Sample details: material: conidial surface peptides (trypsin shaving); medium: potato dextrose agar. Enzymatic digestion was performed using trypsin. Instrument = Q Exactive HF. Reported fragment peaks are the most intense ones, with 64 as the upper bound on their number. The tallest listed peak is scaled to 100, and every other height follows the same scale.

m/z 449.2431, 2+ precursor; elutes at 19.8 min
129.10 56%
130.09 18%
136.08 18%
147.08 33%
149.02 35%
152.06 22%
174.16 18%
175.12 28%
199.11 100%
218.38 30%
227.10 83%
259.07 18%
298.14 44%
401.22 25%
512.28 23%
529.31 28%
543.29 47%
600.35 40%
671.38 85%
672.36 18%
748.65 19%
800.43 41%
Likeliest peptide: PEAAPERK
Estimated confidence: 0.99
Alternative assignments: none
Explained intensity: 63% | Bond coverage: 4 of 7 | Specificity: one end was not made by the enzyme
Explained peaks: 129.10 y_1-H2O; 130.09 y_1-NH3; 199.11 a_2; 227.10 b_2; 298.14 b_3; 512.28 y_4-NH3; 529.31 y_4; 600.35 y_5; 671.38 y_6; 800.43 y_7